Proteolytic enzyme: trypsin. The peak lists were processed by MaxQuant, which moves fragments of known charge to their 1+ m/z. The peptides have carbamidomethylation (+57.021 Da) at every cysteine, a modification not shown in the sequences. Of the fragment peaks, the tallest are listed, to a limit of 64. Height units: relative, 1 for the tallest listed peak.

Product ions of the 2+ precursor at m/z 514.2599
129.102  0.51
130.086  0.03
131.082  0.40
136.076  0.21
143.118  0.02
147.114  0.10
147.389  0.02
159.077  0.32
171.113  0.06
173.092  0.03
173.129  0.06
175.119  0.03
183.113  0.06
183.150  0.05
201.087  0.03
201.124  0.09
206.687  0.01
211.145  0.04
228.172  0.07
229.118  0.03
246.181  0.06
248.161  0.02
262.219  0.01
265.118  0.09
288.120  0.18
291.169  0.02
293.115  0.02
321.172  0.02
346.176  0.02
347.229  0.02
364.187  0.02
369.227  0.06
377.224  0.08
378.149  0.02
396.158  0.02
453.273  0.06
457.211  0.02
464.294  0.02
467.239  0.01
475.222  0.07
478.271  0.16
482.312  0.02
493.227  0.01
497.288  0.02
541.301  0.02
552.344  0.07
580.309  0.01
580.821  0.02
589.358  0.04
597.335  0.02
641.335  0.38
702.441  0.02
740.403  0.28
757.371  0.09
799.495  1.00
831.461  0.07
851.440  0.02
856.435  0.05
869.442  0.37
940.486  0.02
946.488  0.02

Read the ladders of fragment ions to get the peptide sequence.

Precursor m/z 514.2599 at 2+ works out to 1026.505 Da neutral mass.

y series, reading in from the C-terminus, initial value water plus a proton (19.018):
y1 147.114: +128.096 = K
y2 246.181: +99.067 = V
y3 377.224: +131.043 = M
y4 478.271: +101.047 = T
y5 641.335: +163.064 = Y
y6 740.403: +99.068 = V
y7 869.442: +129.039 = E
y8 940.486: +71.044 = A
Subtract the last y ion from the whole peptide (MH+): 87.03 = S

Stepping through the b ions from the N-terminus, beginning from a proton (1.007):
b2 159.077: +158.070 = perhaps A + S, or G + T (order unknown)
b3 288.120: +129.043 = E

The peptide assignment is SAEVYTMVK, for which the calculated mass is 1026.506 Da.

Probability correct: 0.99
Annotated peaks: 147.114 (y1+), 246.181 (y2+), 377.224 (y3+), 478.271 (y4+), 641.335 (y5+), 321.172 (y5++), 740.403 (y6+), 869.442 (y7+), 940.486 (y8+), 159.077 (b2+), 288.120 (b3+), 129.102 (y1-H2O+), 130.086 (y1-NH3+), 228.172 (y2-H2O+), 851.440 (y7-H2O+), 131.082 (a2+), 173.092 (int AE-CO), 201.087 (int AE), 201.124 (int EV-CO), 229.118 (int EV), 265.118 (int YT), 346.176 (int VYT-H2O), 364.187 (int VYT), 378.149 (int YTM-H2O), 396.158 (int YTM), 493.227 (int EVYT), 136.076 (immonium Y)